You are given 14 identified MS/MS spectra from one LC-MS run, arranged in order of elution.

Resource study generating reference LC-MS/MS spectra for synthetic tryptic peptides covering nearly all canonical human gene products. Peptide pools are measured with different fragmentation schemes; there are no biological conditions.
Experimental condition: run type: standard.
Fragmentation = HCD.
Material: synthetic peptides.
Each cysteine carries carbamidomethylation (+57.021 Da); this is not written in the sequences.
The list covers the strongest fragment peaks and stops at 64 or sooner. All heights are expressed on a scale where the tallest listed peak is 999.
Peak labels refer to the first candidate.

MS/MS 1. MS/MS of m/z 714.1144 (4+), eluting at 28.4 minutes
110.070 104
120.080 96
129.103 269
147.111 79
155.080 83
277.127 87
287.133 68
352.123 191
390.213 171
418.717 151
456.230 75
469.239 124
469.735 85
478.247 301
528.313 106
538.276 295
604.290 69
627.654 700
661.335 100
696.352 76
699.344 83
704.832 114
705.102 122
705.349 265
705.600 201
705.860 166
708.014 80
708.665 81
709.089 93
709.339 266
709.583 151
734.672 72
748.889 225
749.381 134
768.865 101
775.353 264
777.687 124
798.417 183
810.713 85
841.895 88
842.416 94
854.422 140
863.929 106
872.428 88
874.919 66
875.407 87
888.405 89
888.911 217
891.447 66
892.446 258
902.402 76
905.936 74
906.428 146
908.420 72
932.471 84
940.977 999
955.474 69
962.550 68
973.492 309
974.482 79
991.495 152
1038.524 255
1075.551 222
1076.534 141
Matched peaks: 129.103 = y1-H2O | 147.111 = y1 | 478.247 = b10-H2O²⁺ | 627.654 = y18³⁺ | 661.335 = y19³⁺ | 696.352 = y13-H2O²⁺ | 748.889 = y14²⁺ | 798.417 = y15²⁺ | 854.422 = b9-H2O | 863.929 = y16²⁺ | 892.446 = y17²⁺ | 932.471 = y18-NH3²⁺ | 940.977 = y18²⁺ | 955.474 = b10-H2O | 962.550 = y9 | 973.492 = b10 | 991.495 = y19²⁺
Likeliest peptide: KPTAASNTTTPGMVSTNMTSTTLKSTPK [highly likely]
PTMs: none; Precursor mass error: +0.9 ppm; Observed mass: 2852.428 Da

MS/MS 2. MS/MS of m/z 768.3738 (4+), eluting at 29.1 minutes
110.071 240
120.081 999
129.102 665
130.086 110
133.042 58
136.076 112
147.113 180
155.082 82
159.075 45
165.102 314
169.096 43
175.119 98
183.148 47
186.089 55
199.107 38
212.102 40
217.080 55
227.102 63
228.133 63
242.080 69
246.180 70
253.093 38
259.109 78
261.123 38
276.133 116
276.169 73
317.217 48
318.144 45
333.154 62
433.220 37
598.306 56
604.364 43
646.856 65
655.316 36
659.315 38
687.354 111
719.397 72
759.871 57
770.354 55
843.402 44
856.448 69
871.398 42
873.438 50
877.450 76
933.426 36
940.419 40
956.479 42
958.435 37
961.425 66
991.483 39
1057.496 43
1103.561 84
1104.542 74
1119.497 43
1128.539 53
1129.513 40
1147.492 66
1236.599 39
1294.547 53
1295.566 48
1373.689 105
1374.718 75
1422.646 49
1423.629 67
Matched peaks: 110.071 = H immonium | 120.081 = F immonium | 129.102 = y1-H2O | 130.086 = y1-NH3 | 136.076 = Y immonium | 147.113 = y1 | 155.082 = int(PG) | 186.089 = int(QG) | 199.107 = int(EP-CO) | 217.080 = int(SE) | 227.102 = int(EP) | 246.180 = y2 | 253.093 = int(HD) | 259.109 = b2-NH3 | 276.133 = b2 | 276.169 = int(FK) | 317.217 = y3 | 318.144 = int(PGY) | 333.154 = b3 | 604.364 = y6 | 655.316 = int(PGYSLH) | 687.354 = y13²⁺ | 719.397 = y7 | 856.448 = y8 | 871.398 = b8-H2O | 1373.689 = y13
Likeliest peptide: FQGEPSRSESTSEFKPGYSLHDTSVAVK [highly likely]
PTMs: none; Precursor mass error: -0.6 ppm; Observed mass: 3069.466 Da

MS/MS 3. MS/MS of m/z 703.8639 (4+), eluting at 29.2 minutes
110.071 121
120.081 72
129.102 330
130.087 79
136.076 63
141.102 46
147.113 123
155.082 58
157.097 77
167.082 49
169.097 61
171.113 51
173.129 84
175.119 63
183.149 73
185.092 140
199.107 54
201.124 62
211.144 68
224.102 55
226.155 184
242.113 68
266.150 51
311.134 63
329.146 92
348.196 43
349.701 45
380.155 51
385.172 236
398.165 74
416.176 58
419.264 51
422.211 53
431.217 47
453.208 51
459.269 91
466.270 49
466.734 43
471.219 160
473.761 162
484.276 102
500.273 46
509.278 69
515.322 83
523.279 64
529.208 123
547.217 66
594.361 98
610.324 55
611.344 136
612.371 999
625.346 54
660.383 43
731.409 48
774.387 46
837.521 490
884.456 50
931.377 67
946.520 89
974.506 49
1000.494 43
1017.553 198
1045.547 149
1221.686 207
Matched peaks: 129.102 = y1-H2O | 130.087 = y1-NH3 | 141.102 = int(AP-CO) | 147.113 = y1 | 157.097 = int(PS-CO) | 167.082 = int(PS-H2O) | 169.097 = int(AP) | 171.113 = int(PT-CO) | 185.092 = int(PS) | 199.107 = int(PT) | 201.124 = y4-NH3²⁺ | 224.102 = int(PSG-H2O) | 226.155 = int(KP) | 242.113 = int(PSG) | 266.150 = int(PPA) | 329.146 = int(PSGS) | 385.172 = int(PTAD) | 416.176 = int(PSGSS) | 419.264 = y8²⁺ | 422.211 = b8-H2O²⁺ | 431.217 = b8²⁺ | 459.269 = b4 | 466.270 = int(PPASL) | 515.322 = y5 | 523.279 = b10²⁺ | 547.217 = int(PSGSSM) | 594.361 = y6-H2O | 610.324 = int(PTADPK) | 611.344 = y12²⁺ | 612.371 = y6 | 625.346 = b6-H2O | 774.387 = b7 | 837.521 = y8 | 884.456 = y18²⁺ | 946.520 = a9 | 974.506 = b9 | 1017.553 = a10 | 1045.547 = b10 | 1221.686 = y12
Likeliest peptide: RSSKPSMSLAPSGSSMPTADPKPPASLK [highly likely]
PTMs: none; Precursor mass error: +0.2 ppm; Observed mass: 2811.426 Da

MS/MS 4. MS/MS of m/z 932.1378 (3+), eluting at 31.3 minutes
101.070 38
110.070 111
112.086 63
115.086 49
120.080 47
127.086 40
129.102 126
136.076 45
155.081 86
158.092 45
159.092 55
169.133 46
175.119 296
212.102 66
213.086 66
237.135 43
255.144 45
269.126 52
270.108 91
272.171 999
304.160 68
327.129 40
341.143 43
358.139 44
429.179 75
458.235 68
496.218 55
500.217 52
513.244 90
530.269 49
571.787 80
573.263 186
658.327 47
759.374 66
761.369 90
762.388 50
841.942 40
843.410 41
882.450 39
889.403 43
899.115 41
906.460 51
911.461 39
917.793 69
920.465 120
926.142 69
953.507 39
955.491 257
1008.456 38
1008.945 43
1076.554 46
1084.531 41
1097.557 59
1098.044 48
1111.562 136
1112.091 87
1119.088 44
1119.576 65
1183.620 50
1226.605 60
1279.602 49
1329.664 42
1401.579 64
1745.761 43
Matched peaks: 112.086 = R-NH3 immonium | 158.092 = y1-NH3 | 175.119 = y1 | 269.126 = int(PNG) | 458.235 = b4 | 513.244 = y5-NH3 | 530.269 = y5 | 571.787 = b11²⁺ | 573.263 = b5 | 658.327 = y7 | 759.374 = y8 | 889.403 = b9 | 899.115 = y27³⁺ | 911.461 = b18-H2O²⁺ | 920.465 = b18²⁺ | 926.142 = prec-H2O³⁺ | 953.507 = y19²⁺ | 955.491 = y10 | 1084.531 = y11 | 1097.557 = b22²⁺ | 1111.562 = y23²⁺ | 1183.620 = y12 | 1226.605 = y25²⁺ | 1279.602 = b13-NH3
Likeliest peptide: VSRDDATGSPRPGLMAVEPVTGAPNGSR [highly likely]
PTMs: none; Precursor mass error: +3.1 ppm; Observed mass: 2793.392 Da

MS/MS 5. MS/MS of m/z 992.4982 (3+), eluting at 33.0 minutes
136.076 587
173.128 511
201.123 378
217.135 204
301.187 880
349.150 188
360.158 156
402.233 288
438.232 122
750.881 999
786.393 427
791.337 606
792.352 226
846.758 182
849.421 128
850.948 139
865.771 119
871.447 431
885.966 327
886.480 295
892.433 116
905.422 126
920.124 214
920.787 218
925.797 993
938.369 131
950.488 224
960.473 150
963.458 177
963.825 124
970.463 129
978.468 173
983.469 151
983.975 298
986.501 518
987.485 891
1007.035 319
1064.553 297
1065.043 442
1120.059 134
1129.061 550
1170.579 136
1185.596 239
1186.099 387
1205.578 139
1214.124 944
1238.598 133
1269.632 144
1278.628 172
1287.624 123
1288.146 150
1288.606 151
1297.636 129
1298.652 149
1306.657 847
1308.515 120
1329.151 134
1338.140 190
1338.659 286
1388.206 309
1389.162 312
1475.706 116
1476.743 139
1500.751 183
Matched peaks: 136.076 = Y immonium | 173.128 = a2 | 201.123 = b2 | 301.187 = y3 | 349.150 = int(YGQ) | 402.233 = y4 | 750.881 = y14²⁺ | 786.393 = y15²⁺ | 885.966 = y17²⁺ | 925.797 = y26³⁺ | 950.488 = y18²⁺ | 963.458 = b9 | 986.501 = prec-H2O³⁺ | 1007.035 = y19²⁺ | 1064.553 = y20²⁺ | 1120.059 = y21-H2O²⁺ | 1129.061 = y21²⁺ | 1185.596 = y22²⁺ | 1186.099 = y22²⁺ iso1 | 1205.578 = b11 | 1214.124 = y23²⁺ | 1269.632 = y24-NH3²⁺ | 1278.628 = b24-H2O²⁺ | 1287.624 = b24²⁺ | 1297.636 = y25-H2O²⁺ | 1306.657 = y12 | 1329.151 = b25-H2O²⁺ | 1338.140 = b25²⁺ | 1388.206 = y26²⁺ | 1500.751 = y14
Likeliest peptide: SLYGQGLEDLEAKAPPRPQGHEAETPGK [highly likely]
PTMs: none; Precursor mass error: -1.9 ppm; Observed mass: 2974.473 Da

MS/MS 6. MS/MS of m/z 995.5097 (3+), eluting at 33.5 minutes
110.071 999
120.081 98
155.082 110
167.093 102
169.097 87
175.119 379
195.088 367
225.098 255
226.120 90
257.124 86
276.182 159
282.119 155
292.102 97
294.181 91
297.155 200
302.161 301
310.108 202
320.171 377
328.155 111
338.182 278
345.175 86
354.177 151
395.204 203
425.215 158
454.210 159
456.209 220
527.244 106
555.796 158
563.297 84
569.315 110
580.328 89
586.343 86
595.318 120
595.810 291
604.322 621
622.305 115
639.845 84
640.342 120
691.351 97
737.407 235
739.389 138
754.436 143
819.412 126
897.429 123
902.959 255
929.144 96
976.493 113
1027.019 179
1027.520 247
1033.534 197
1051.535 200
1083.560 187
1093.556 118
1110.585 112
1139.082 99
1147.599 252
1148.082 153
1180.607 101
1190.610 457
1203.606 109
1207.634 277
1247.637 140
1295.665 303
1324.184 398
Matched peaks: 110.071 = H immonium | 120.081 = F immonium | 155.082 = int(GP) | 167.093 = int(HG-CO) | 169.097 = int(PA) | 175.119 = y1 | 195.088 = int(HG) | 225.098 = int(SH) | 226.120 = int(GPA) | 257.124 = int(QQ) | 282.119 = int(SHG) | 294.181 = int(PPV) | 297.155 = int(PAQ) | 320.171 = b3-H2O | 338.182 = b3 | 354.177 = int(GPAQ) | 395.204 = b4 | 425.215 = int(PAQQ) | 454.210 = int(PPVC) | 456.209 = int(PTEQ) | 527.244 = int(PTEQA) | 555.796 = y10²⁺ | 563.297 = b6 | 569.315 = y5-NH3 | 586.343 = y5 | 595.318 = y11-H2O²⁺ | 595.810 = y11-NH3²⁺ | 604.322 = y11²⁺ | 622.305 = int(PPVCPA) | 639.845 = y12²⁺ | 640.342 = y12²⁺ iso1 | 691.351 = b7 | 737.407 = y7-NH3 | 739.389 = y14²⁺ | 754.436 = y7 | 819.412 = b8 | 897.429 = y8-NH3 | 902.959 = y17²⁺ | 976.493 = y18²⁺ | 1027.019 = y19²⁺ | 1027.520 = b20-NH3²⁺ | 1033.534 = b10 | 1083.560 = y20²⁺ | 1093.556 = y10-NH3 | 1110.585 = y10 | 1139.082 = y21-NH3²⁺ | 1147.599 = y21²⁺ | 1180.607 = b11 | 1190.610 = y11-NH3 | 1207.634 = y11 | 1295.665 = y24²⁺ | 1324.184 = y25²⁺
Likeliest peptide: ISHGPAQQLTFPTEQAAPPVCPAPASRR [almost certain]
PTMs: only the fixed ones; Precursor mass error: -0.5 ppm; Observed mass: 2983.507 Da

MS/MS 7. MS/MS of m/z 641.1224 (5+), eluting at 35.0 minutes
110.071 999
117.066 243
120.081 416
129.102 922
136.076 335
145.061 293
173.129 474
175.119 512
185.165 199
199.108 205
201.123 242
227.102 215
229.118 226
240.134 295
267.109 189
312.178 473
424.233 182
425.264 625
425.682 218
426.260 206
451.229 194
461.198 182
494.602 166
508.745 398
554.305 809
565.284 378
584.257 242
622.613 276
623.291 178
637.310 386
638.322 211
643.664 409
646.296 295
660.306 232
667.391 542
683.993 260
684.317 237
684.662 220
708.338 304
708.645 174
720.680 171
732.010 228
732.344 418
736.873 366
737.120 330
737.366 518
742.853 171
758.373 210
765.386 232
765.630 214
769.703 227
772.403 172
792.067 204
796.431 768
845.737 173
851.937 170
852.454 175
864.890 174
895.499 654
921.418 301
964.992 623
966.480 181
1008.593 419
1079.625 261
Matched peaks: 110.071 = H immonium | 117.066 = a2 | 136.076 = Y immonium | 145.061 = b2 | 173.129 = int(SL-CO) | 175.119 = y1 | 199.108 = int(PE-CO) | 201.123 = int(SL) | 227.102 = int(PE) | 229.118 = int(LD) | 240.134 = b3-H2O | 267.109 = int(EH) | 312.178 = y2 | 424.233 = int(KASH) | 425.264 = y3 | 451.229 = int(EHAL) | 554.305 = y4 | 584.257 = int(PEELD) | 637.310 = b12²⁺ | 643.664 = y16³⁺ | 667.391 = y5 | 708.338 = b19³⁺ | 732.010 = b20³⁺ | 732.344 = b20³⁺ iso1 | 769.703 = b21³⁺ | 796.431 = y6 | 845.737 = b23³⁺ | 851.937 = y14²⁺ | 895.499 = y7 | 921.418 = b9 | 964.992 = y16²⁺ | 1008.593 = y8 | 1079.625 = y9
Likeliest peptide: GSLDEGYKASHKPEELDEHALVELELHR [highly likely]
PTMs: none; Precursor mass error: +0.6 ppm; Observed mass: 3200.576 Da

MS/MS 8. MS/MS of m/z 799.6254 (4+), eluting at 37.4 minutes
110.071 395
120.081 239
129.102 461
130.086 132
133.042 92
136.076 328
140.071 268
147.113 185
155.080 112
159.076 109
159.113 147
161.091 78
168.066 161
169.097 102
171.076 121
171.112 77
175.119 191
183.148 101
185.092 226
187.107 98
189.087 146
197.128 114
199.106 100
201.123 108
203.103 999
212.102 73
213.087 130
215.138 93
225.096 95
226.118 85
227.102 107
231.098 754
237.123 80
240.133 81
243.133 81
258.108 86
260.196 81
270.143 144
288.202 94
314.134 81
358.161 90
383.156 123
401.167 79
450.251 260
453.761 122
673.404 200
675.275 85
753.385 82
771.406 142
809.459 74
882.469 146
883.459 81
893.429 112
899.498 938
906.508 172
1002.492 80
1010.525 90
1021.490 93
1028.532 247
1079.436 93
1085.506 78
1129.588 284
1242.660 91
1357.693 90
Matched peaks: 110.071 = H immonium | 129.102 = y1-H2O | 130.086 = y1-NH3 | 136.076 = Y immonium | 147.113 = y1 | 159.076 = int(GT) | 159.113 = int(SV-CO) | 161.091 = int(TS-CO) | 169.097 = int(SV-H2O) | 171.076 = int(TS-H2O) | 187.107 = int(SV) | 189.087 = int(TS) | 197.128 = int(LT-H2O) | 199.106 = int(EP-CO) | 203.103 = a2 | 213.087 = b2-H2O | 215.138 = int(LT) | 225.096 = int(SH) | 227.102 = int(EP) | 231.098 = b2 | 243.133 = int(EL) | 258.108 = int(EQ) | 260.196 = y2 | 314.134 = b3-H2O | 358.161 = int(LED) | 401.167 = b4-H2O | 450.251 = y7²⁺ | 673.404 = y5 | 753.385 = int(PEQREL) | 882.469 = y7-NH3 | 893.429 = y23³⁺ | 899.498 = y7 | 1002.492 = y17²⁺ | 1010.525 = y8-H2O | 1028.532 = y8 | 1129.588 = y9 | 1242.660 = y10 | 1357.693 = y11
Likeliest peptide: TETSVGTYESHSTSELEDLTEPEQRELK [highly likely]
PTMs: none; Precursor mass error: -0.4 ppm; Observed mass: 3194.472 Da

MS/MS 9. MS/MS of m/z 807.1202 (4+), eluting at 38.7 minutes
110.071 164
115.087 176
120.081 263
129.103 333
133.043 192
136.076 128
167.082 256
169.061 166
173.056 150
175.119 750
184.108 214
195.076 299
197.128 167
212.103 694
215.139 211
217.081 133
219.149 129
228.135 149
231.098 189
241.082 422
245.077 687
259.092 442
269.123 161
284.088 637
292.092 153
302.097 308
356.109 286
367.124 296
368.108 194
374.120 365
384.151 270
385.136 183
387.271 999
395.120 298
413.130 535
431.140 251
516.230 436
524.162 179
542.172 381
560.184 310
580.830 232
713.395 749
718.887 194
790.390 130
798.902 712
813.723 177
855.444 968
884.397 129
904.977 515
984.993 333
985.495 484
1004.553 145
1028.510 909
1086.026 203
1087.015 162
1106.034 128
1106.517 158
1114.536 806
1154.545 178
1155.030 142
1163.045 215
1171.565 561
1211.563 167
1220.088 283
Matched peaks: 120.081 = F immonium | 133.043 = C(cam) immonium | 136.076 = Y immonium | 169.061 = b2-H2O | 173.056 = int(GD) | 175.119 = y1 | 184.108 = int(NP-CO) | 212.103 = int(NP) | 217.081 = int(DE-CO) | 228.135 = int(IN) | 231.098 = int(EE-CO) | 241.082 = int(EE-H2O) | 245.077 = int(DE) | 259.092 = int(EE) | 269.123 = int(PNG) | 284.088 = b3-H2O | 302.097 = b3 | 356.109 = int(DEE-H2O) | 374.120 = int(DEE) | 384.151 = int(PNGD) | 387.271 = y3 | 413.130 = b4-H2O | 431.140 = b4 | 542.172 = b5-H2O | 560.184 = b5 | 580.830 = y9²⁺ | 713.395 = y6 | 718.887 = y11²⁺ | 790.390 = y12-NH3²⁺ | 798.902 = y12²⁺ | 813.723 = y20³⁺ | 855.444 = y13²⁺ | 904.977 = y14²⁺ | 984.993 = y15²⁺ | 985.495 = y15²⁺ iso1 | 1004.553 = y8 | 1028.510 = y16²⁺ | 1086.026 = y17²⁺ | 1114.536 = y18²⁺ | 1163.045 = y19-NH3²⁺ | 1171.565 = y19²⁺ | 1211.563 = y20-NH3²⁺ | 1220.088 = y20²⁺
Likeliest peptide: EGDEEINPNGDSCVICFERYKPNDIVR [almost certain]
PTMs: only the fixed ones; Precursor mass error: +0.4 ppm; Observed mass: 3224.452 Da

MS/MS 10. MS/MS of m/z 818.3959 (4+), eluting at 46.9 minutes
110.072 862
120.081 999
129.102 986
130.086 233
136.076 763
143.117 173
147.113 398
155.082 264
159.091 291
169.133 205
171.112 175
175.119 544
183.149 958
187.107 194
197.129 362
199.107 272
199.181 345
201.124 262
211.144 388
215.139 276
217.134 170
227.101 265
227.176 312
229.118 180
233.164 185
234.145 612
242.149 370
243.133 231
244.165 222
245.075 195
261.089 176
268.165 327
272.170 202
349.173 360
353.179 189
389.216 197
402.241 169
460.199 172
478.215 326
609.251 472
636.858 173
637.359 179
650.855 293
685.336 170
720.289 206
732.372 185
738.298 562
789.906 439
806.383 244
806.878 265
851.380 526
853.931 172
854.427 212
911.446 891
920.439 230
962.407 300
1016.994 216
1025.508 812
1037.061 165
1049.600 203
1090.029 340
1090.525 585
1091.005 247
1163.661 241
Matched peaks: 110.072 = H immonium | 129.102 = y1-H2O | 130.086 = y1-NH3 | 136.076 = Y immonium | 143.117 = int(LG-CO) | 147.113 = y1 | 171.112 = int(LG) | 183.149 = a2 | 199.181 = int(LL-CO) | 201.124 = int(DL-CO) | 211.144 = b2 | 215.139 = int(EL-CO) | 227.176 = int(LL) | 229.118 = int(DL) | 234.145 = y2 | 242.149 = int(LQ) | 243.133 = int(EL) | 245.075 = int(DE) | 261.089 = int(EM) | 268.165 = b3 | 349.173 = y3 | 460.199 = y4-H2O | 478.215 = y4 | 609.251 = y5 | 650.855 = b12²⁺ | 720.289 = y6-H2O | 738.298 = y6 | 789.906 = b14²⁺ | 851.380 = y7 | 853.931 = b15²⁺ | 854.427 = b15²⁺ iso1 | 911.446 = b16²⁺ | 962.407 = y8-NH3 | 1016.994 = b18-NH3²⁺ | 1025.508 = b18²⁺ | 1049.600 = b10 | 1090.029 = b19²⁺ | 1090.525 = b19²⁺ iso1 | 1163.661 = b11
Likeliest peptide: PLGLLARQAENHYDQDLDELQLEMEDSK [almost certain]
PTMs: none; Precursor mass error: +1.1 ppm; Observed mass: 3269.554 Da

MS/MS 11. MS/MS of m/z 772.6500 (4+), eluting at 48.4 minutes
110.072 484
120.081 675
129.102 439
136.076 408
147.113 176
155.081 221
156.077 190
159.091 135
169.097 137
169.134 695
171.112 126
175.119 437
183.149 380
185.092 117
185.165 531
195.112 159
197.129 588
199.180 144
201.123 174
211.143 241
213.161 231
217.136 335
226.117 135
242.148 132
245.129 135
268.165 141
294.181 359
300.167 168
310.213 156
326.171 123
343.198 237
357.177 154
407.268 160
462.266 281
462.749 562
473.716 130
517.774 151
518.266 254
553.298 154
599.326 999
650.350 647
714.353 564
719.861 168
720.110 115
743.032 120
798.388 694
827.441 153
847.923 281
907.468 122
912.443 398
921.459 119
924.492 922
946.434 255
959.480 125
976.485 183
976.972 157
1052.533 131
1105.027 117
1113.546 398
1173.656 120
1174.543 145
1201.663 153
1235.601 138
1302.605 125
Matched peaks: 110.072 = H immonium | 120.081 = F immonium | 169.134 = int(PV-CO) | 171.112 = int(LG) | 175.119 = y1 | 183.149 = int(IP-CO) | 185.165 = a2 | 195.112 = int(PP) | 197.129 = int(PV) | 201.123 = int(SL) | 211.143 = int(IP) | 213.161 = b2 | 217.136 = int(PF-CO) | 226.117 = int(QP) | 242.148 = int(LGA) | 245.129 = int(PF) | 294.181 = int(PPV) | 300.167 = y5²⁺ | 310.213 = b3 | 326.171 = int(PLD) | 357.177 = int(VEQ) | 407.268 = b4 | 462.266 = y4 | 462.749 = y8²⁺ | 517.774 = y9-H2O²⁺ | 518.266 = y9-NH3²⁺ | 553.298 = int(PVLGAD) | 599.326 = y5 | 714.353 = y6 | 827.441 = y7 | 907.468 = y8-NH3 | 924.492 = y8 | 1105.027 = y19-NH3²⁺ | 1113.546 = y19²⁺
Likeliest peptide: VIPPVLGADPFSDRLDDVEQPLDHSSLR [highly likely]
PTMs: none; Precursor mass error: +1.2 ppm; Observed mass: 3086.571 Da

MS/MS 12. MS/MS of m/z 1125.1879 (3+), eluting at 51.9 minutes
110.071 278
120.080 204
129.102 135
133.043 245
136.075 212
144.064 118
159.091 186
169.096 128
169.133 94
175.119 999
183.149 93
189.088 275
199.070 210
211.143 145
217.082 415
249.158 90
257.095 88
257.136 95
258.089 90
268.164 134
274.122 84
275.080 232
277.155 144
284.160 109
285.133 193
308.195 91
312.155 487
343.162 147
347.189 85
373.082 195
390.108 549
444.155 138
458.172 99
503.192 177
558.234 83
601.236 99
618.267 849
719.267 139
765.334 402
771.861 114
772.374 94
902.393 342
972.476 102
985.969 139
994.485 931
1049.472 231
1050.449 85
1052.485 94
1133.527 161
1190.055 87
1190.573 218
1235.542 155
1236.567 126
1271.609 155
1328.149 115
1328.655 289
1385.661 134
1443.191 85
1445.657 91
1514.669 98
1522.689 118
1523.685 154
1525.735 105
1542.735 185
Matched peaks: 110.071 = H immonium | 120.080 = F immonium | 133.043 = C(cam) immonium | 136.075 = Y immonium | 159.091 = W immonium | 175.119 = y1 | 183.149 = int(PL-CO) | 189.088 = a2 | 199.070 = b2-H2O | 211.143 = int(PL) | 217.082 = b2 | 249.158 = int(LY-CO) | 258.089 = int(PC) | 274.122 = int(IC) | 275.080 = int(CN) | 277.155 = int(LY) | 285.133 = int(FH) | 308.195 = int(PPL) | 312.155 = b3-H2O | 343.162 = int(NDL) | 390.108 = int(CND) | 444.155 = int(PCAD) | 503.192 = int(ICND) | 601.236 = y5-NH3 | 618.267 = y5 | 719.267 = b6 | 765.334 = y6 | 771.861 = y12²⁺ | 902.393 = y7 | 985.969 = y16-NH3²⁺ | 994.485 = y16²⁺ | 1049.472 = y8 | 1133.527 = y18²⁺ | 1190.055 = y19²⁺ | 1235.542 = y9 | 1236.567 = b20²⁺ | 1271.609 = y20²⁺ | 1328.149 = y21²⁺ | 1328.655 = y21²⁺ iso1 | 1385.661 = y22²⁺ | 1445.657 = y11 | 1522.689 = y24²⁺ | 1542.735 = y12
Likeliest peptide: DTICNDLYIYDTRTSPPLWFHFPCADR [almost certain]
PTMs: only the fixed ones; Precursor mass error: +2.6 ppm; Observed mass: 3372.542 Da

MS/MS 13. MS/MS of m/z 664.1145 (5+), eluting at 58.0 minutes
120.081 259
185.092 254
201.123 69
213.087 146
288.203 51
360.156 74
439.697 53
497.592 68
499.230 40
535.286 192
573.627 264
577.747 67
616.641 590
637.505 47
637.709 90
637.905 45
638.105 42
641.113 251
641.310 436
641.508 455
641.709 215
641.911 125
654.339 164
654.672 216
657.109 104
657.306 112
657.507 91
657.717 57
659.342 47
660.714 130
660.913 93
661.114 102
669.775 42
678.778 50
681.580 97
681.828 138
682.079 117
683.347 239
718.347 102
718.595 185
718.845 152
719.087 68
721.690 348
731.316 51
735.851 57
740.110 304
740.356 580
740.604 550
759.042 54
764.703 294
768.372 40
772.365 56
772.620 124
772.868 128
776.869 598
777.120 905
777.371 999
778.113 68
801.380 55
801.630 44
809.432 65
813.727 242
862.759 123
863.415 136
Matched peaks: 120.081 = F immonium | 185.092 = a2 | 213.087 = b2 | 360.156 = b3 | 439.697 = b7²⁺ | 497.592 = y13³⁺ | 535.286 = y14³⁺ | 573.627 = y15³⁺ | 577.747 = b9²⁺ | 616.641 = y16³⁺ | 641.113 = y27⁵⁺ | 641.310 = y27⁵⁺ iso1 | 641.508 = y27⁵⁺ iso2 | 641.709 = y27⁵⁺ iso3 | 654.339 = y17³⁺ | 654.672 = y17³⁺ iso1 | 660.714 = prec-NH3⁵⁺ | 660.913 = prec-NH3⁵⁺ iso1 | 661.114 = prec-NH3⁵⁺ iso2 | 669.775 = b11-H2O²⁺ | 678.778 = b11²⁺ | 683.347 = y18³⁺ | 721.690 = y19³⁺ | 731.316 = b6 | 764.703 = y20³⁺ | 813.727 = y21³⁺ | 862.759 = y22³⁺
Likeliest peptide: DPFSFHFFEDSLEDLLNRPGSSYGNRNR [highly likely]
PTMs: none; Precursor mass error: +0.8 ppm; Observed mass: 3315.536 Da

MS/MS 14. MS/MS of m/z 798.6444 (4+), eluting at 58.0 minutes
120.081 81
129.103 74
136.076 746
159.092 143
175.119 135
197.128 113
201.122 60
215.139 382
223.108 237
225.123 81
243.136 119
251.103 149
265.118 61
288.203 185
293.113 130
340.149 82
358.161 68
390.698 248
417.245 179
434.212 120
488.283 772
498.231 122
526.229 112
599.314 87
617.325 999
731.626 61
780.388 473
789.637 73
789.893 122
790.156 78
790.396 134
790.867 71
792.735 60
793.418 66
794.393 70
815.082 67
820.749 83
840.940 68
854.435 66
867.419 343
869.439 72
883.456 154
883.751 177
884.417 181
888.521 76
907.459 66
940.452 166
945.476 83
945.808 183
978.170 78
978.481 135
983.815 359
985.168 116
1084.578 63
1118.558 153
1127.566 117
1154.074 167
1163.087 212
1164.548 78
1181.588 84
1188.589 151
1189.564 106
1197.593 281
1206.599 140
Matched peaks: 120.081 = F immonium | 136.076 = Y immonium | 159.092 = W immonium | 175.119 = y1 | 201.122 = int(IS) | 215.139 = a2 | 223.108 = int(SY-CO) | 225.123 = b2-H2O | 243.136 = b2 | 251.103 = int(SY) | 265.118 = int(YE-CO) | 288.203 = y2 | 293.113 = int(YE) | 340.149 = b3-H2O | 358.161 = b3 | 390.698 = y6²⁺ | 417.245 = y3 | 434.212 = y7²⁺ | 488.283 = y4 | 526.229 = b4-H2O | 599.314 = y5-H2O | 617.325 = y5 | 780.388 = y6 | 790.867 = y14²⁺ | 794.393 = prec-NH3⁴⁺ | 820.749 = y22³⁺ | 854.435 = y23³⁺ | 867.419 = y7 | 883.456 = y24³⁺ | 940.452 = y17²⁺ | 945.476 = y25³⁺ | 945.808 = y25³⁺ iso1 | 983.815 = y26³⁺ | 1118.558 = b20-H2O²⁺ | 1127.566 = b20²⁺ | 1154.074 = b21-H2O²⁺ | 1163.087 = b21²⁺ | 1181.588 = b10-H2O | 1197.593 = b22-H2O²⁺ | 1206.599 = b22²⁺
Likeliest peptide: ELDWSTPLKELISVHFGEDGASYEAEIR [almost certain]
PTMs: none; Precursor mass error: +0.8 ppm; Observed mass: 3190.548 Da